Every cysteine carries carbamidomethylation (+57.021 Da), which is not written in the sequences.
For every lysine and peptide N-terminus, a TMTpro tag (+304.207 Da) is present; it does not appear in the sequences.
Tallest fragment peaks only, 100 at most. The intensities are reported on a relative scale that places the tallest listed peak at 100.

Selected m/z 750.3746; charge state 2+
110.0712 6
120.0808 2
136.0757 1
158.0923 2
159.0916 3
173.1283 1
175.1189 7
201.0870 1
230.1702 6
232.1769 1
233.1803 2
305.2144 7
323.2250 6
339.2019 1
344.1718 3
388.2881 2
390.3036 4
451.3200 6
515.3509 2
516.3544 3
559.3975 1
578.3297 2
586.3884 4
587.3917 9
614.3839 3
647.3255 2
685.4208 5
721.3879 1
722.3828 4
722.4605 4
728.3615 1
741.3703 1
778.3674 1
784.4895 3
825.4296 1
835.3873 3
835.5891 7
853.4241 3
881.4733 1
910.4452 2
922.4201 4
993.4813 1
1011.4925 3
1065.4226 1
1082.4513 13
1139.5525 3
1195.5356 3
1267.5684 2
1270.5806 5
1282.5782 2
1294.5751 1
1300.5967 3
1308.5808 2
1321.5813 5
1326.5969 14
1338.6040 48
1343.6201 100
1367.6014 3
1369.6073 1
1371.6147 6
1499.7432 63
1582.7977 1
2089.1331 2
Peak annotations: y1 (175.1189) | y5 (647.3255) | y6 (778.3674) | y7 (835.3873) | y8 (922.4201) | y9 (1082.4513) | b2 (578.3297) | b4 (722.3828) | b5 (853.4241) | b6 (910.4452) | b7 (1011.4925) | b8 (1139.5525) | y1-NH3 (158.0923) | y2-NH3 (344.1718) | y9-NH3 (1065.4226) | b7-H2O (993.4813) | a1 (390.3036) | a5 (825.4296) | precursor-H2O(2+) (741.3703) | precursor (1499.7432) | imm W (159.0916) | cleaved tag (305.2144)
Top candidate: ICSGMGTQWR
Estimated confidence: 0.99
Chemical formula: C57[13C]7H103N17[15N]2O18S2; Monoisotopic mass: 1498.7345 Da; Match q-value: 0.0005; Protein match: Fatty acid synthase (Fasn, P12785); Precursor neutral mass: 1498.735 Da

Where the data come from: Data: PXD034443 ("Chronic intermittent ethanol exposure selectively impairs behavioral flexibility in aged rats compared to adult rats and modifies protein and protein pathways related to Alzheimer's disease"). The specimen is from Rattus norvegicus. Experimental condition: material: hippocampus; time: young adult (8 weeks old at start); tmt mix: ethanol gavage and water gavage rats; fraction: 9. Digestion was done with trypsin. MS used: Q Exactive HF.